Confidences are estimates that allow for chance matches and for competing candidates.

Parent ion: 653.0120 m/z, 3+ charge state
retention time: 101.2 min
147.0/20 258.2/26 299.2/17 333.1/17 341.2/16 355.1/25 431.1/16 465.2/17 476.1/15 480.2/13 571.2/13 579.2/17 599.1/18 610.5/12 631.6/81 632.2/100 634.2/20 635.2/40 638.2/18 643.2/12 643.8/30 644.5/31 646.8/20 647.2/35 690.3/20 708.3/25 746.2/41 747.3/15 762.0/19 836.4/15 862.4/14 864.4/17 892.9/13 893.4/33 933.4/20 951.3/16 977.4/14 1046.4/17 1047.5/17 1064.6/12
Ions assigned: 333.1 -> y3; 476.1 -> y8++; 480.2 -> y4; 579.2 -> y5; 690.3 -> y6-H2O or b11++; 708.3 -> y6; 746.2 -> b6; 747.3 -> b6 isotope; 836.4 -> y7; 893.4 -> b7; 951.3 -> y8; 1047.5 -> y9-NH3; 1064.6 -> y9
Best match: RM[+15.9949]ETIVFLDKEVFASR
Confidence: 99%
Modified residues: oxidation on M2
Precursor error: +0.1 ppm
Protein: Protein-L-isoaspartate O-methyltransferase domain-containing protein 2 (Pcmtd2, Q8BHD8)
Protein positions: 284-299
Neutral mass: 1956.014 Da

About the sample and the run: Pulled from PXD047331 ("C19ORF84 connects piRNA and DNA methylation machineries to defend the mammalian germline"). The sample was taken from Mus musculus. The enzyme used for digestion was trypsin. The spectra come from Orbitrap Fusion Lumos, and fragmentation was by HCD. Fragment tolerance: 0.5 m/z.